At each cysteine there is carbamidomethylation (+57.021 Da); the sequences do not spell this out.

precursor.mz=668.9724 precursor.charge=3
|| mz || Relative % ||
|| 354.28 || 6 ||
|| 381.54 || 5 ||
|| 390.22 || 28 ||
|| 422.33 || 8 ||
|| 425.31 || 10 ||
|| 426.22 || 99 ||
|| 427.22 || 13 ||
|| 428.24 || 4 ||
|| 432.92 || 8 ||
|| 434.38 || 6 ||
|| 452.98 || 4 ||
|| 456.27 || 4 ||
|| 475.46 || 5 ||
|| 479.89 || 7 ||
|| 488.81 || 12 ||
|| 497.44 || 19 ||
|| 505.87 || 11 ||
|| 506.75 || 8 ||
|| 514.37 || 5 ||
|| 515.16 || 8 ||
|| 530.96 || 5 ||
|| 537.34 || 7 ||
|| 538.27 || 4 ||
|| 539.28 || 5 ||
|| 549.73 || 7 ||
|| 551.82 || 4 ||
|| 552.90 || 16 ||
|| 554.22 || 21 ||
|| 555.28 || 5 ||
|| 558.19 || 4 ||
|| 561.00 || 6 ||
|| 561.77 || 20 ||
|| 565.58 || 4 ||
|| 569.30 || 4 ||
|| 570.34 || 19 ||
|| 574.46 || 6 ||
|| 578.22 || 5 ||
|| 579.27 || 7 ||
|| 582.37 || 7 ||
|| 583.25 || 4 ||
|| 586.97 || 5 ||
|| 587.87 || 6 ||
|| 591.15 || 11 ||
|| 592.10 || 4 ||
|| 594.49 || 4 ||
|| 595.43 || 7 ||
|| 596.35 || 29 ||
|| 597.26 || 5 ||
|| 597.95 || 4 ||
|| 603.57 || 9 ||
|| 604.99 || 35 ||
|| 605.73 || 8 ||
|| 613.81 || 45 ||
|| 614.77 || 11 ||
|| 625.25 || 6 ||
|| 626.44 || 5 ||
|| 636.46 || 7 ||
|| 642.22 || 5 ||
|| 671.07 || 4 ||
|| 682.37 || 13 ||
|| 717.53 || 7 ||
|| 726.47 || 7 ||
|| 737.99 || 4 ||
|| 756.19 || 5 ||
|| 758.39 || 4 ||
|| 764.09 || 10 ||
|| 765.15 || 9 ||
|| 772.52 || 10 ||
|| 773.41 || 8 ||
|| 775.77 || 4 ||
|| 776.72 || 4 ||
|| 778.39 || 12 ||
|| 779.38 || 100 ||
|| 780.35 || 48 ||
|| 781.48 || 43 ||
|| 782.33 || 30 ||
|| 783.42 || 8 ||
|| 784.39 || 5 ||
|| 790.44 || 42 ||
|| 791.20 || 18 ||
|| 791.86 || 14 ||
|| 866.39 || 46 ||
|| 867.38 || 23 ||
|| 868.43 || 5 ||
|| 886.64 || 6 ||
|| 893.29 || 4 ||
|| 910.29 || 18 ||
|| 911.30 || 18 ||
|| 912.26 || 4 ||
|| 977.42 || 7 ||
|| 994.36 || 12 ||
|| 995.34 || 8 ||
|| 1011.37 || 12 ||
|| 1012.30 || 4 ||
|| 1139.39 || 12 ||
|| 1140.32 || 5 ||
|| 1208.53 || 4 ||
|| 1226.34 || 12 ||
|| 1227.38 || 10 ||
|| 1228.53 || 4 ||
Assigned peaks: 390.22 is y(7)(2+) | 426.22 is y(4) | 427.22 is y(4)+i | 488.81 is y(9)-H2O(2+) | 554.22 is y(5) | 555.28 is y(5)+i | 570.34 is b(10)(2+) | 604.99 is b(11)-H2O(2+) | 613.81 is b(11)(2+) | 682.37 is y(6) | 779.38 is y(7) | 780.35 is y(7)+i | 790.44 is b(14)(2+) | 866.39 is y(8) | 893.29 is b(8)-NH3 | 910.29 is b(8) | 994.36 is y(9) or b(9)-NH3 | 1011.37 is b(9) | 1012.30 is b(9)+i | 1139.39 is b(10) | 1140.32 is b(10)+i | 1226.34 is b(11) | 1227.38 is b(11)+i
Rank 1: AQHNDSEQTQSPQQPGSR(+10)
Assignment confidence: 0.99
PTMs: a heavy SILAC label on R18
Molecular formula: C72[13C]6H123N25[15N]4O33
Precursor error: +1.6 ppm
Matched intensity: 49%
Cleavages seen: 7 of 17
From protein: Gremlin-1 (GREM1, O60565)
Protein's organism: Homo sapiens
Observed mass: 2003.895 Da
Order not shown by the fragments: A1-Q8, P15-R18

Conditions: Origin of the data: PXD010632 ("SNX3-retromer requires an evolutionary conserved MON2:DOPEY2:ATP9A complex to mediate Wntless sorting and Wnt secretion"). Material from Homo sapiens was analysed. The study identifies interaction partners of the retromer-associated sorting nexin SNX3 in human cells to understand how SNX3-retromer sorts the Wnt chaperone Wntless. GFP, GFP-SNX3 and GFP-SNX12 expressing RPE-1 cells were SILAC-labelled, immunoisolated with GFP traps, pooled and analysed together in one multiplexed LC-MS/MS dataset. SILAC-labelled (light/medium/heavy) RPE-1 cells lysed in NP40 buffer; GFP nanotrap immunoisolation; pooled beads eluted in LDS buffer; SDS-PAGE separation; LC-MS/MS on LTQ Orbitrap Velos. Sample details: strain: RPE-1; material: cell lysate; extract: GFP nanotrap immunoprecipitation; silac channels: GFP (light), GFP-SNX3 (medium), GFP-SNX12 (heavy). The proteins were cleaved with trypsin. Acquisition: CID on LTQ Orbitrap Velos. Fragments were measured at unit resolution, so match them within 0.5 m/z.